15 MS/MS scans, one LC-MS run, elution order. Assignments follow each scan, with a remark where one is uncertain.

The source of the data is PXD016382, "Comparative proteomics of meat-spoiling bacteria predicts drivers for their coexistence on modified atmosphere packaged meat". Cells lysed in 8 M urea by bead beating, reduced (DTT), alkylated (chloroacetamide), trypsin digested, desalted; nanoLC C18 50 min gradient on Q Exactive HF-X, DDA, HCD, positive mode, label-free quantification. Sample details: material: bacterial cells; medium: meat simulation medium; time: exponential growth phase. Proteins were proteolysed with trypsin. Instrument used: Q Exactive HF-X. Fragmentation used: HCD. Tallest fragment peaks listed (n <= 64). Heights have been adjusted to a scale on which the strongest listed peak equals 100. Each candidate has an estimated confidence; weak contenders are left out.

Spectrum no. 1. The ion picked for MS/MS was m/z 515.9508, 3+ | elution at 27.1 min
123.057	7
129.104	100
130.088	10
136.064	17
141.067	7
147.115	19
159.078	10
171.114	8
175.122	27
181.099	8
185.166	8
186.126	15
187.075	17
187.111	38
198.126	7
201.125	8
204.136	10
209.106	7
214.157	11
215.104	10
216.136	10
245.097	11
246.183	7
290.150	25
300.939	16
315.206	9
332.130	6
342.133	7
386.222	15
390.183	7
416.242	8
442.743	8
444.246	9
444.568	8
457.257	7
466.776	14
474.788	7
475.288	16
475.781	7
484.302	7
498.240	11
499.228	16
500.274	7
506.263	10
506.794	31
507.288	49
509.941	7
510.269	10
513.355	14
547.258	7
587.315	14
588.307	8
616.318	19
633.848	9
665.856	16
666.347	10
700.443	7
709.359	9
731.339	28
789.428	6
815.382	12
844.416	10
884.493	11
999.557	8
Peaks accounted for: y1-H2O+ (129.10) | y2-NH3+ (187.11) | y1+ (147.12) | y12++ (665.86) | y2-H2O+ (186.13) | y8-H2O+ (884.49) | y2+ (204.14) | prec-NH3+++ (510.27) | b2+ (216.14) | y1-NH3+ (130.09) | y13++ (709.36) | y12-CH4SO++ (633.85) | y9+ (999.56) | y4-NH3++ (201.13) | b5+ (547.26) | prec-H2O+++ (509.94) | y7+ (700.44) | b2-H2O+ (198.13) | int SPM(ox) (332.13)
Peptide call: KSPM(ox)SPW(ox)GKPTLGK [0.35]

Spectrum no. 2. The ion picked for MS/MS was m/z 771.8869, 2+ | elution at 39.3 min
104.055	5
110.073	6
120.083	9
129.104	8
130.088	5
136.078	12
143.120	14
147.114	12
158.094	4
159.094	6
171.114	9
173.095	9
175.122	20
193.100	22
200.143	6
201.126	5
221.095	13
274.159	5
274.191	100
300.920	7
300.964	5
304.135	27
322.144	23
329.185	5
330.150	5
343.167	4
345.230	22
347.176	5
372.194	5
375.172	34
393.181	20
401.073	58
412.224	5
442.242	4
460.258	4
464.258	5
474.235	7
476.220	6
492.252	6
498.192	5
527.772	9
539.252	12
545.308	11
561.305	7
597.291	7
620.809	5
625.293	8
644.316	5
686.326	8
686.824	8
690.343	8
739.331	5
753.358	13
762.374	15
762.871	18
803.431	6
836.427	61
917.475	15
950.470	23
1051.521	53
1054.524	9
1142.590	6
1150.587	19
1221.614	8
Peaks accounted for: y7+ (836.43) | y9+ (1051.52) | b4-H2O+ (375.17) | b3-H2O+ (304.14) | y8+ (950.47) | b3+ (322.14) | a2+ (193.10) | b4+ (393.18) | y10+ (1150.59) | prec-H2O++ (762.87) | int AV-CO (143.12) | b2+ (221.10) | y1+ (147.11) | immonium Y (136.08) | y4+ (539.25) | int AV (171.11) | int TA (173.10) | y1-H2O+ (129.10) | y11+ (1221.61) | b5-H2O+ (474.24) | b5+ (492.25) | y1-NH3+ (130.09) | int VTNP (412.22) | a5+ (464.26) | int VT (201.13)
Peptide call: GYTAVTNPTVNS(fo)YK [0.85]

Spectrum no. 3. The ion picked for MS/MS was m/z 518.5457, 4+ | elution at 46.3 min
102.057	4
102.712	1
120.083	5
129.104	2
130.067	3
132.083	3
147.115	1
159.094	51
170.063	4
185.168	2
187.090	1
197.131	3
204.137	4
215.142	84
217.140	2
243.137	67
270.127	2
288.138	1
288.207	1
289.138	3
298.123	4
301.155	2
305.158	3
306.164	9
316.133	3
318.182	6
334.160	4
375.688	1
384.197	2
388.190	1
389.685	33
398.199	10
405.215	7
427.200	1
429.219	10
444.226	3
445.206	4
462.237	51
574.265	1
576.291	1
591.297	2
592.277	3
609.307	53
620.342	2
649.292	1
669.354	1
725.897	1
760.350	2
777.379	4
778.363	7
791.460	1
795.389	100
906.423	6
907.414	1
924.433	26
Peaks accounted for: nothing assigned
Peptide call: unassigned

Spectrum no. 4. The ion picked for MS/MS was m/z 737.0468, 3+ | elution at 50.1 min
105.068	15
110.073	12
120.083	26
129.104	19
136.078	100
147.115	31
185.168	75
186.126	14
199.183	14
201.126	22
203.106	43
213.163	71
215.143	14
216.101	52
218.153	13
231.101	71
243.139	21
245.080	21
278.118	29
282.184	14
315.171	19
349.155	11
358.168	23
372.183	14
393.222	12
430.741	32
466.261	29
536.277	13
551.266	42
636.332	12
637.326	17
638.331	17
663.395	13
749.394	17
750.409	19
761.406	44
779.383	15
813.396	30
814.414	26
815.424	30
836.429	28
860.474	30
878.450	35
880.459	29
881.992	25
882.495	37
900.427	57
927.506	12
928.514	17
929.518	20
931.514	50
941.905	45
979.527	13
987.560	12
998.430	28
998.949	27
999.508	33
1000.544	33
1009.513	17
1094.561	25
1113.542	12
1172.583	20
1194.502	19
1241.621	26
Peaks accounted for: immonium Y (136.08) | y8+ (900.43) | b9+ (931.51) | b7+ (761.41) | b5+ (551.27) | b8++ (430.74) | y1+ (147.12) | y7+ (813.40) | b8+ (860.47) | b9++ (466.26) | y8-CH4SO+ (836.43) | y1-H2O+ (129.10) | y7-CH4SO+ (749.39) | immonium H (110.07) | y3+ (393.22) | y10+ (1113.54) | int AYN (349.16)
Peptide call: NAHDLPIVAYNVSGEYAM(ox)VK at M+2 [0.90]

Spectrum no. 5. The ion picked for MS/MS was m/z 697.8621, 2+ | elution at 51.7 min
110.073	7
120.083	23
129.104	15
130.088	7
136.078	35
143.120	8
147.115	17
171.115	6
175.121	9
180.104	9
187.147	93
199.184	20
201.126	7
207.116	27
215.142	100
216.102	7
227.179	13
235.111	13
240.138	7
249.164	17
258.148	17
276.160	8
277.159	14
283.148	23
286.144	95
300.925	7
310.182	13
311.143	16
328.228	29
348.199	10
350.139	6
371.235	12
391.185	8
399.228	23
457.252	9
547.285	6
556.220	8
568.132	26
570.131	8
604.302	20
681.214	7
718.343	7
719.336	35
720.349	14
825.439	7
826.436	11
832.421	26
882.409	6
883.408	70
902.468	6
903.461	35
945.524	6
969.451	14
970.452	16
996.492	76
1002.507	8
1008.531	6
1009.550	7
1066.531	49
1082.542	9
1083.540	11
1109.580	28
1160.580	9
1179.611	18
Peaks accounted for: b3+ (286.14) | y9+ (996.49) | y8+ (883.41) | immonium Y (136.08) | y10+ (1109.58) | b4+ (399.23) | immonium F (120.08) | y1+ (147.12) | a3+ (258.15) | y1-H2O+ (129.10) | y2+ (310.18) | a4+ (371.24) | y3+ (457.25) | y1-NH3+ (130.09)
Peptide call: GDILID(-h2o)GGNTFYK [0.45] or GDILIDGGNT(-h2o)FYK [0.40]

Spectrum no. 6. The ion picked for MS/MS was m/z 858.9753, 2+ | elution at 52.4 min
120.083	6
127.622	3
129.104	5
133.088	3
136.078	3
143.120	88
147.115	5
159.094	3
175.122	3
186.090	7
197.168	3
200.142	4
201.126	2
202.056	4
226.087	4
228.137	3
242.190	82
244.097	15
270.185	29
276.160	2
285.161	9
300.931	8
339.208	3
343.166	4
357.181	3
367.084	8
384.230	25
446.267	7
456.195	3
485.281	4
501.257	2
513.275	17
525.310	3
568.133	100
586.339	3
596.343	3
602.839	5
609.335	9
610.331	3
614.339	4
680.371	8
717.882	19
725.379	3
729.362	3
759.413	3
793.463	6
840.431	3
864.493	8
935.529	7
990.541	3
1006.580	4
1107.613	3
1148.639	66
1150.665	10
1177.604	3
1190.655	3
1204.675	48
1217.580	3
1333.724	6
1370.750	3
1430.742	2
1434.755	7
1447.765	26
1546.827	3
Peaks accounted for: a1+ (143.12) | a2+ (242.19) | y12+ (1204.68) | b2+ (270.19) | y14+ (1447.77) | b3+ (384.23) | b4+ (513.28) | int NE (244.10) | y5+ (609.34) | y8+ (864.49) | y6+ (680.37) | y4+ (446.27) | y9+ (935.53) | y7+ (793.46) | y13+ (1333.72) | y1+ (147.12) | y1-H2O+ (129.10) | y12++ (602.84) | y10+ (1006.58) | int NE-H2O (226.09) | int VNE (343.17) | a4+ (485.28) | y11+ (1107.61) | immonium Y (136.08) | int PTAAAL (525.31) | y15+ (1546.83) | b5+ (610.33) | y2+ (276.16) | y14-NH3+ (1430.74)
Peptide call: (cam)-IVNEPTAAALAYGIEK [0.85]

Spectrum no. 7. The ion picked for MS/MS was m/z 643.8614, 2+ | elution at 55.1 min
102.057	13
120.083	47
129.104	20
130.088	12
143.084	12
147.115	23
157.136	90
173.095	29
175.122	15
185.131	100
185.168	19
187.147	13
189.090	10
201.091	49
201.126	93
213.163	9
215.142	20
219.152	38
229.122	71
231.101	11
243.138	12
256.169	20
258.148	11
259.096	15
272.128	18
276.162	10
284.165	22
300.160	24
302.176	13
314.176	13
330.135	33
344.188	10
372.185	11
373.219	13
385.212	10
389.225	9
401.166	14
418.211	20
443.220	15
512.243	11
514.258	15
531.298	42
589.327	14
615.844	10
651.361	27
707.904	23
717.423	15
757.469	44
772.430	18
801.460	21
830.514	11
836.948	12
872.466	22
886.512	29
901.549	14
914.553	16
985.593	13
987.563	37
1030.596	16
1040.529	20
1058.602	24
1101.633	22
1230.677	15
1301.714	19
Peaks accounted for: nothing assigned
Peptide call: not identified

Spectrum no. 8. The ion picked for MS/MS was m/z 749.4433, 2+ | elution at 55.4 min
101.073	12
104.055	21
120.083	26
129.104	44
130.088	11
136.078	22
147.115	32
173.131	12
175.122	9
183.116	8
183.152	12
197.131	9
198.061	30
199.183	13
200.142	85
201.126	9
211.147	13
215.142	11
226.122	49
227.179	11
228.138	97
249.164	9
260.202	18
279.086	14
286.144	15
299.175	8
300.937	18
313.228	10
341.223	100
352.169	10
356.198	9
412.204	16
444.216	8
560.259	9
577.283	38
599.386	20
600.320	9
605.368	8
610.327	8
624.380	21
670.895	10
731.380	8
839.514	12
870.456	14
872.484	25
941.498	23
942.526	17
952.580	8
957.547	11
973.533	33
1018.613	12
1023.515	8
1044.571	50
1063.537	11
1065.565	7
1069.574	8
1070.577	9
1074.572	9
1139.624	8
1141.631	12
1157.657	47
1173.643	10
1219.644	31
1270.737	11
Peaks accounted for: b3+ (341.22) | b2+ (228.14) | a2+ (200.14) | y10+ (1044.57) | y11+ (1157.66) | y1-H2O+ (129.10) | y9+ (973.53) | y1+ (147.12) | y8+ (872.48) | y5+ (599.39) | y2+ (260.20) | int LI-CO (199.18) | int PI (211.15) | int PI-CO (183.15) | y1-NH3+ (130.09) | int LI (227.18) | y12+ (1270.74) | a3+ (313.23)
Peptide call: NLIIATGS(fo)TPIEIK [0.60] or NLIIATGST(fo)PIEIK [0.25]

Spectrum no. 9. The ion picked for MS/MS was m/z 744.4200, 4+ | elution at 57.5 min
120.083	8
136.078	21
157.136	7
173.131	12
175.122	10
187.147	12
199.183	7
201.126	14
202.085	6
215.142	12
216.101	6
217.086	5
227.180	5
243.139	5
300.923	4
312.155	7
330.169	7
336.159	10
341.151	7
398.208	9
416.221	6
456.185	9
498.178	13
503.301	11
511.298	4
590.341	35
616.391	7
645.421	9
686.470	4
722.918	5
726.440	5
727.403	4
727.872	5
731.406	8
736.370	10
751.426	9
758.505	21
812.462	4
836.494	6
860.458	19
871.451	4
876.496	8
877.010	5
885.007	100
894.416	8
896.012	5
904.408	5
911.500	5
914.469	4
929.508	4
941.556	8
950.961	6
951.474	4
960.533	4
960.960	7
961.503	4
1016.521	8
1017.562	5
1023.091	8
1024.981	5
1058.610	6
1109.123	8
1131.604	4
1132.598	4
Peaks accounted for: y16++ (885.01) | y16+++ (590.34) | immonium Y (136.08) | int SI (201.13) | int SI-CO (173.13) | a2+ (187.15) | b2+ (215.14) | y1+ (175.12) | int TAY (336.16) | b4-H2O+ (398.21) | y13++ (751.43) | y20++ (1109.12) | y17++ (941.56) | y18++ (1023.09) | y16-NH3++ (876.50) | int SIE (330.17) | int LI-CO (199.18) | b4+ (416.22) | int NS (202.09) | int TN (216.10) | y19++ (1058.61) | y12++ (722.92) | b9-H2O+ (911.50) | int IE (243.14) | int LI (227.18) | y6+ (686.47) | b9+ (929.51) | b5-H2O+ (511.30)
Peptide call: LTNSIEVTAYIPGIGHNLQEHSVVLIR at M+1 [0.90]

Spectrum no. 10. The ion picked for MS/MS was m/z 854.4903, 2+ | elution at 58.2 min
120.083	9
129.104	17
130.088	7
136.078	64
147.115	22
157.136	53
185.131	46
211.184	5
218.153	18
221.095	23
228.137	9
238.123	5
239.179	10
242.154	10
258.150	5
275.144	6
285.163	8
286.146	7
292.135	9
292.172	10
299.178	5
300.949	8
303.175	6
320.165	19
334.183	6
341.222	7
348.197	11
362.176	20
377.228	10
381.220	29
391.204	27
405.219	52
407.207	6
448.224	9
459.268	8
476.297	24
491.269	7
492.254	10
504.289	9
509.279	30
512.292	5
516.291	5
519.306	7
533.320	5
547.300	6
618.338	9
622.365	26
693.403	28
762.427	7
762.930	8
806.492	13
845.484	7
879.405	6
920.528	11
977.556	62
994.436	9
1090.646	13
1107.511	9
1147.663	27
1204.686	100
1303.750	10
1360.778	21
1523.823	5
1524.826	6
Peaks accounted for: y12+ (1204.69) | immonium Y (136.08) | y9+ (977.56) | a2+ (157.14) | b4+ (405.22) | b2+ (185.13) | y4+ (509.28) | y3+ (381.22) | y6+ (693.40) | y11+ (1147.66) | y5+ (622.37) | a5+ (476.30) | int YG (221.10) | y1+ (147.12) | y14+ (1360.78) | int YGV (320.17) | y2+ (218.15) | y1-H2O+ (129.10) | y10+ (1090.65) | y7+ (806.49) | y8+ (920.53) | b3+ (348.20) | y13+ (1303.75) | y4-NH3+ (492.25) | int LQ (242.15) | int NL (228.14) | b5+ (504.29) | b7+ (618.34) | int QY (292.14) | y15++ M+1 (762.93) | y4-H2O+ (491.27) | y15++ (762.43) | prec-H2O++ (845.48) | y1-NH3+ (130.09) | int IYG (334.18) | int NLA (299.18)
Peptide call: AIYGVGGLGNLALQYAK [0.99]

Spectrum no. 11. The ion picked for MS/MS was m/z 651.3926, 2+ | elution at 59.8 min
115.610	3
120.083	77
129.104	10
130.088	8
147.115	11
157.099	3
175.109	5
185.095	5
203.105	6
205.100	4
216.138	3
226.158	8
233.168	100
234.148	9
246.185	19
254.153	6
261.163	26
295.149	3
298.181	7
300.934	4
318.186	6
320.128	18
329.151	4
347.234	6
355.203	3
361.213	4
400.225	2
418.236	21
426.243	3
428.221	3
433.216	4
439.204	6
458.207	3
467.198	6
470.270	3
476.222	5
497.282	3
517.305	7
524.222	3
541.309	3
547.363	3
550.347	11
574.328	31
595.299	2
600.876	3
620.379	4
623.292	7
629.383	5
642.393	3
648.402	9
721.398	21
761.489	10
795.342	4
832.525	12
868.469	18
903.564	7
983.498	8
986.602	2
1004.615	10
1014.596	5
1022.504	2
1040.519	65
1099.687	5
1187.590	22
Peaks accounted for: y8+ (832.53) | y11++ (550.35) | y1+ (147.12) | y7+ (761.49) | y1-H2O+ (129.10) | y6+ (648.40) | y2+ (234.15) | y1-NH3+ (130.09) | y9+ (903.56) | b3-H2O+ (298.18) | y3+ (347.23) | b2+ (203.11) | a2+ (175.11) | b2-H2O+ (185.10) | y11+ (1099.69) | b6+ (541.31) | b5+ (470.27) | prec-H2O++ (642.39) | y12++ (600.88) | y2-H2O+ (216.14) | y10+ (986.60)
Peptide call: TTLT(-h2o)AAITTVLSK [0.65]

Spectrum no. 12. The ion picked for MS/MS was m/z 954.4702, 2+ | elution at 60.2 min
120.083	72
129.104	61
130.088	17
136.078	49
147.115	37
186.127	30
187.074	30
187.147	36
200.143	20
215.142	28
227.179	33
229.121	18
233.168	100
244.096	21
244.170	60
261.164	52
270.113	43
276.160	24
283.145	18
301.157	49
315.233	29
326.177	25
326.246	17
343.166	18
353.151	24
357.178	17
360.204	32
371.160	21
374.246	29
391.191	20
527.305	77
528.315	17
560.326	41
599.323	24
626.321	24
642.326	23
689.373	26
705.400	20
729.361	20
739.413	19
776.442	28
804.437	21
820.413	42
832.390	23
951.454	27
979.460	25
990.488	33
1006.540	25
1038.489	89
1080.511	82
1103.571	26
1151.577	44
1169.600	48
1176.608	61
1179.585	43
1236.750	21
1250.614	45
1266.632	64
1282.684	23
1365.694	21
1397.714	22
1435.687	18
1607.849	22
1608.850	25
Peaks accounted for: nothing assigned
Peptide call: no confident match

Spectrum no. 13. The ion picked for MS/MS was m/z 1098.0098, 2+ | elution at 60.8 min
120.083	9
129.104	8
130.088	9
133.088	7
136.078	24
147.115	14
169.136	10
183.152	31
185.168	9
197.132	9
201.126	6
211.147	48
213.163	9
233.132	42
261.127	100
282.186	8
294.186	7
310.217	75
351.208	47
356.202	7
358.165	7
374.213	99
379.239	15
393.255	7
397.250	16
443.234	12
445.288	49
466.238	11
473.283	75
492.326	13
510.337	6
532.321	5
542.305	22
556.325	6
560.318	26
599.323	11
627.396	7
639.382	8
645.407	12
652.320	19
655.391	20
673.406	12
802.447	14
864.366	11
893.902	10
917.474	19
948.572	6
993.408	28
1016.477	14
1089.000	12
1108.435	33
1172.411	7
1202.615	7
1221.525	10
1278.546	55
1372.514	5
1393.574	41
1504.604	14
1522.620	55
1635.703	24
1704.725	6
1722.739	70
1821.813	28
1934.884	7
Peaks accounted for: b2+ (261.13) | b3+ (374.21) | int PIV (310.22) | b4+ (473.28) | y15+ (1722.74) | y13+ (1522.62) | y11+ (1278.55) | a4+ (445.29) | int PI (211.15) | y3+ (351.21) | a2+ (233.13) | y12+ (1393.57) | y9+ (1108.44) | int PI-CO (183.15) | y8+ (993.41) | y16+ (1821.81) | b5+ (560.32) | y14+ (1635.70) | immonium Y (136.08) | b5-H2O+ (542.31) | b6-H2O+ (655.39) | b8+ (917.47) | y5+ (652.32) | int PIVS (397.25) | y1+ (147.12) | y18++ (1016.48) | y13-H2O+ (1504.60) | b7+ (802.45) | a6+ (645.41) | prec-H2O++ (1089.00) | b6+ (673.41) | y4+ (466.24) | y7+ (864.37) | y10+ (1221.53) | int IV-CO (185.17) | int IV (213.16) | y1-NH3+ (130.09) | immonium F (120.08) | y1-H2O+ (129.10) | int PIVSIE (639.38) | y2+ (294.19) | int IED (358.17) | b3-H2O+ (356.20) | b11+ (1202.62) | y17+ (1934.88) | y15-H2O+ (1704.73) | int PIVSI (510.34) | int SI (201.13) | a5+ (532.32)
Peptide call: YPIVSIEDGLDEN(-nh3)DWDGFK [0.75]

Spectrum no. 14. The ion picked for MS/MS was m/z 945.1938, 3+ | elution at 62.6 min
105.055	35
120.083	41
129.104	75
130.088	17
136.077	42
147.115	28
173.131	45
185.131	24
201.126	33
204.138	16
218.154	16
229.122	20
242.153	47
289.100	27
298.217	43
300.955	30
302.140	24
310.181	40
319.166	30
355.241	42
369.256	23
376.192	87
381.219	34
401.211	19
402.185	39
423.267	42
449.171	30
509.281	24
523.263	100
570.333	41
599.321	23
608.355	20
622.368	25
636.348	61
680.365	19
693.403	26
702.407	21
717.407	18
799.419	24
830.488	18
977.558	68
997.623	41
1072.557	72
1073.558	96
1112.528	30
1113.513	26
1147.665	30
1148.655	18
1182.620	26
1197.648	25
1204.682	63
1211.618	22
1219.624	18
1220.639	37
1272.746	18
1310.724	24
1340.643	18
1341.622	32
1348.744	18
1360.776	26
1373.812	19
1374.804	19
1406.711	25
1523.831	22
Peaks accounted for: y1-H2O+ (129.10) | y9+ (977.56) | y12+ (1204.68) | int LAI (298.22) | immonium Y (136.08) | y3+ (381.22) | y2-NH3+ (201.13) | y11+ (1147.67) | y1+ (147.12) | y6+ (693.40) | y14+ (1360.78) | y5+ (622.37) | b11+ (1197.65) | b12+ (1310.72) | y4+ (509.28) | b3+ (302.14) | b11++ (599.32) | y15+ (1523.83) | b6-H2O+ (608.36) | b4+ (401.21) | y1-NH3+ (130.09) | y2+ (218.15)
Peptide call: VSDVKPGQW(ox)LAIYGVGGLGNLALQYAK [0.45] or VSDVKP(ox)GQWLAIYGVGGLGNLALQYAK [0.25]

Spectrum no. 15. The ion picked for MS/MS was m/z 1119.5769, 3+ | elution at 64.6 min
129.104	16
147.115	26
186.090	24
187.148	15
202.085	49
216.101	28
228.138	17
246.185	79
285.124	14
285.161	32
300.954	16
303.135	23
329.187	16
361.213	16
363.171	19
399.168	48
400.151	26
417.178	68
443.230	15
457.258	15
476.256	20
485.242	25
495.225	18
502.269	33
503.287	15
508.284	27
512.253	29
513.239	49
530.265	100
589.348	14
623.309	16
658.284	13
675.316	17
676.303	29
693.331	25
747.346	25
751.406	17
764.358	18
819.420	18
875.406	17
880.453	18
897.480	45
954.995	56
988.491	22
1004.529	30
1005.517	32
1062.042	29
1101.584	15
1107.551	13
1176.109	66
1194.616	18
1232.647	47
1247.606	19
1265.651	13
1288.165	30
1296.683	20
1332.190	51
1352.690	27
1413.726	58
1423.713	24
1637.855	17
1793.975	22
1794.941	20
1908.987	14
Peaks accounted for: b5+ (530.27) | y2+ (246.19) | b4+ (417.18) | y22++ (1176.11) | y26++ (1413.73) | y18++ (955.00) | y25++ (1332.19) | b2+ (202.09) | b5-NH3+ (513.24) | b4-H2O+ (399.17) | y23++ (1232.65) | y17++ (897.48) | a5+ (502.27) | b9+ (1005.52) | y19++ (1004.53) | y24-NH3++ (1288.17) | b6-NH3+ (676.30) | y20++ (1062.04) | b5-H2O+ (512.25) | int NT (216.10) | y4+ (508.28) | y12+ (1352.69) | y1+ (147.12) | b4-NH3+ (400.15) | b6+ (693.33) | b7-NH3+ (747.35) | y13+ (1423.71) | b3+ (303.14) | b9-NH3+ (988.49) | y17+ (1793.98) | y24++ (1296.68) | int IYAQ (476.26) | int YAQ (363.17) | b7+ (764.36) | y7+ (880.45) | y10+ (1194.62) | b6-H2O+ (675.32) | b8-NH3+ (875.41) | int NI (228.14) | y6+ (751.41) | y15+ (1637.86) | y1-H2O+ (129.10) | int TNI (329.19) | y5+ (623.31) | y3+ (361.21) | b10-NH3+ (1101.58) | int NTNI (443.23) | y18+ (1908.99) | b3-H2O+ (285.12) | y11+ (1265.65)
Peptide call: SNTNIYAQLIDDVN(deam)GVTLASASNIEKDFDVK at M+1 [0.90]